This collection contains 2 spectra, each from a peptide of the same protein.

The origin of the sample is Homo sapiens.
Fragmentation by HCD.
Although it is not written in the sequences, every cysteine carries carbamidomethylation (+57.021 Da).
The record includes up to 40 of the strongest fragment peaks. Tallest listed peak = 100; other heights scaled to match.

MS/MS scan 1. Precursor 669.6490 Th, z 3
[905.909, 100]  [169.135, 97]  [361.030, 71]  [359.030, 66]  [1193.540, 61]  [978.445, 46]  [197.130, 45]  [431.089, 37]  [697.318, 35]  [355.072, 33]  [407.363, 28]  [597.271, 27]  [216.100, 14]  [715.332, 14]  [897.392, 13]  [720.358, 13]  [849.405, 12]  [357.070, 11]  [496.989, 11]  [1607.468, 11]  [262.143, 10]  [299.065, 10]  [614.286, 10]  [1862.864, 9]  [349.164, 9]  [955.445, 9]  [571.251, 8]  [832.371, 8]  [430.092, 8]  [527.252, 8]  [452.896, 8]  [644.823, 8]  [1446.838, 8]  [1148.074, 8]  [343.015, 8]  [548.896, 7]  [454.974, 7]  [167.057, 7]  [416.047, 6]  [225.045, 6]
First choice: PVSQDSTVSQEENSKEDK [high, 99%]
Fragment annotation: {"y2": 262.143, "y6": 720.358, "y7": 849.405, "y8": 978.445, "y10": 1193.540, "y10^2+": 597.271, "y16^2+": 905.909, "y17^2+": 955.445, "b2": 197.130, "b5": 527.252, "b6": 614.286, "b7": 715.332, "y7-NH3": 832.371, "y16-NH3^2+": 897.392, "b7-H2O": 697.318, "a2": 169.135, "int(SQ)": 216.100}

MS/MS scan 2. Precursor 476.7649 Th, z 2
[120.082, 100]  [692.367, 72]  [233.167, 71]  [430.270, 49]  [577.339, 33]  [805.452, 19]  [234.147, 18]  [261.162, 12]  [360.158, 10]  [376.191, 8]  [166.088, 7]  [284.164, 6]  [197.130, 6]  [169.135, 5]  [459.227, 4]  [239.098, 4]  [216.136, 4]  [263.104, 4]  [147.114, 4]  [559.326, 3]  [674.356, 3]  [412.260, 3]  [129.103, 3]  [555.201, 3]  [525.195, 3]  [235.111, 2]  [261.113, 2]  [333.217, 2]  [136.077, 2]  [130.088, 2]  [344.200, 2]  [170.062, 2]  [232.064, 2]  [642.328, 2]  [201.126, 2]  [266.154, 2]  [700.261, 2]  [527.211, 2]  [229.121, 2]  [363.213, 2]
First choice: FLDFPVSK [high, 99%]
Fragment annotation: {"y1": 147.114, "y2": 234.147, "y3": 333.217, "y4": 430.270, "y5": 577.339, "y6": 692.367, "y7": 805.452, "b2": 261.162, "b3": 376.191, "y1-H2O": 129.103, "y1-NH3": 130.088, "y2-H2O": 216.136, "y4-H2O": 412.260, "y5-H2O": 559.326, "y6-H2O": 674.356, "a2": 233.167, "int(PV-CO)": 169.135, "int(PV)": 197.130, "int(LD-CO)": 201.126, "int(LD)": 229.121, "int(DF-CO)": 235.111, "int(DF)": 263.104, "int(PVS-H2O)": 266.154, "int(PVS)": 284.164, "int(FPV)": 344.200, "int(DFP)": 360.158, "int(DFPV)": 459.227, "immonium F": 120.082}

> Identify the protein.
Zinc finger protein 483 (ZNF483, Q8TF39).

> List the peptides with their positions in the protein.
PVSQDSTVSQEENSKEDK (139-156), FLDFPVSK (208-215).

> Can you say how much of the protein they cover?
26 of 744 residues covered (3%).